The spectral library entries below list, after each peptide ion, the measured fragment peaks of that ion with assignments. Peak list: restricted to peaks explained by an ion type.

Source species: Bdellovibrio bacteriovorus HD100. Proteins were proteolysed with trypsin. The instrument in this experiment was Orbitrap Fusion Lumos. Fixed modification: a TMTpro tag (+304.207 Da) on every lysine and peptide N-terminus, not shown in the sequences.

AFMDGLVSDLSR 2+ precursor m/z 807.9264
846.466=100 y8 / 375.234=57 y3 /
1240.612=26 b9 / 769.386=26 b4 /
376.252=24 b1 / 939.492=24 b6 /
1239.601=21 y11 / 826.408=21 b5 /
305.214=19 cleaved tag / 523.320=14 b2 /
798.921=11 prec-H2O^2 / 1092.536=10 y10 /
1038.562=10 b7 / 348.257=8 a1 /
245.124=8 y2-NH3 / 961.494=7 y9 /
654.360=7 b3 / 577.292=6 y5 /
911.494=6 a6 / 490.262=5 y4 /
676.362=4 y6 / 495.323=4 a2
Conf.: 99%

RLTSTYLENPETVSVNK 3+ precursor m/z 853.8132
751.461=100 y4 / 565.362=94 y2 /
691.882=80 b9^2 / 634.861=59 b8^2 /
1382.759=47 b9 / 804.928=46 b11^2 /
846.947=46 b12-NH3^2 / 451.319=43 y1 /
664.430=42 y3 / 846.443=36 b12-H2O^2 /
1268.715=31 b8 / 850.530=29 y5 /
570.339=26 b7^2 / 951.575=21 y6 /
513.797=21 b6^2 / 939.999=21 b14-NH3^2 /
683.370=18 b9-NH3^2 / 1177.676=17 y8 /
796.418=16 b11-NH3^2 / 328.150=15 int. PET /
1026.585=14 b6 / 1240.720=14 a8 /
227.102=13 int. PE / 310.140=12 int. PET-H2O /
1139.668=12 b7 / 1354.763=11 a9 /
548.335=10 y2-NH3 / 305.213=10 cleaved tag /
740.909=9 b10^2 iso1 / 740.409=8 b10^2 /
939.499=8 b14-H2O^2
Conf.: 99%

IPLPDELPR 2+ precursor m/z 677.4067
936.513=100 y8 / 418.297=74 b1 /
514.297=53 y4 / 390.303=38 a1 /
305.214=26 cleaved tag / 628.434=19 b3 /
385.255=16 y3 / 272.171=15 y2 /
255.144=14 y2-NH3 / 342.129=13 int. PDE /
726.375=12 y6 / 665.351=10 int. PLPDEL /
840.513=10 b5 / 969.564=5 b6
Conf.: 99%

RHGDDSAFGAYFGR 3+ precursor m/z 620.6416
975.466=100 y9 / 443.227=81 b5^2 /
659.825=62 b10^2 / 1090.493=52 y10 /
385.715=51 b4^2 / 670.329=49 y6 /
624.305=45 b9^2 / 817.397=40 y7 /
1399.598=30 y13 / 175.119=26 y1 /
522.262=26 b7^2 / 1262.541=25 y12 /
434.715=25 b5-NH3^2 / 614.638=22 prec-H2O^3 /
700.301=20 y13^2 / 741.357=18 b11^2 /
362.181=17 y3-NH3 / 377.201=16 b4-NH3^2 /
613.307=15 y5 / 478.230=14 b6-NH3^2 /
486.744=13 b6^2 / 595.795=13 b8^2 /
542.273=12 y4 / 379.209=12 y3 /
291.177=11 b2-NH3^2
Conf.: 99%

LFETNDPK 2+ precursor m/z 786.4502
548.372=100 y2 / 1024.525=52 b6 /
418.298=25 b1 / 451.319=14 y1 /
305.214=12 cleaved tag / 565.367=11 b2 /
777.445=10 y4 / 390.303=10 a1 /
694.412=9 b3 / 1007.523=7 y6 /
909.500=7 b5 / 1154.602=5 y7 /
777.933=5 prec-NH3^2 / 878.489=5 y5 /
795.453=3 b4 / 663.398=3 y3 /
537.371=3 a2
Conf.: 99%